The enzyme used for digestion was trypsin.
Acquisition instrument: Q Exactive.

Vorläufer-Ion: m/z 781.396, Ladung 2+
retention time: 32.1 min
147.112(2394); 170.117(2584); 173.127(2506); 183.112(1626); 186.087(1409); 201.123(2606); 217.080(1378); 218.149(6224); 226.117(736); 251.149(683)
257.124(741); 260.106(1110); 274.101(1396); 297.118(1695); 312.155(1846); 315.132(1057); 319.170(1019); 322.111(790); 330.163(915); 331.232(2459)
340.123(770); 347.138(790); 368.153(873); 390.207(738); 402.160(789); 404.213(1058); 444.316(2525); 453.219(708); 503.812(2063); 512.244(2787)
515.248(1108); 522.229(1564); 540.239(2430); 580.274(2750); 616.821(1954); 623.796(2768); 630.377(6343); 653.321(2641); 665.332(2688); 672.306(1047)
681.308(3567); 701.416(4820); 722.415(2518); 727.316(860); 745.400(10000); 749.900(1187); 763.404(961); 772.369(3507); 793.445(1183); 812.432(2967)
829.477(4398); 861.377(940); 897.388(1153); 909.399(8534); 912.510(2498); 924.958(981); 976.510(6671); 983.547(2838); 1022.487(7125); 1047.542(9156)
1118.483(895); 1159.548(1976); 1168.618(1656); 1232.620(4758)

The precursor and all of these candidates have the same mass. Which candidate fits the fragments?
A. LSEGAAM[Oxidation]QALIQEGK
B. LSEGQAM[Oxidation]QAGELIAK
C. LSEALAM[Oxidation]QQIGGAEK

(B)
Count of matched b and y ions: 5 for A, 16 for B and 6 for C.

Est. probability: 0.99
Fragment matches: y1 = 147.112, y2 = 218.149, y3 = 331.232, y4 = 444.316, y6 = 630.377, y7 = 701.416, y8 = 829.477, y9 = 976.510, y10 = 1047.542, y12 = 1232.620, y12++ = 616.821, b2 = 201.123, b3 = 330.163, b5 = 515.248, b8 = 861.377, b11 = 1118.483, y9-CH4SO = 912.510, y10-CH4SO = 983.547, b2-H2O = 183.112, b3-H2O = 312.155, a2 = 173.127, int GQ = 186.087, int SE = 217.080, int GQA = 257.124, int SEG = 274.101, int QAM[Oxidation] = 347.138, int SEGQ = 402.160
Probably mixed in: SLDSHIEDQFASGR (2+, m/z 781.37): y3 = 319.170, y4 = 390.207, b5 = 540.239, b6 = 653.321, y6 = 665.332, b8 = 897.388, y8 = 909.399, y9 = 1022.487, y10 = 1159.548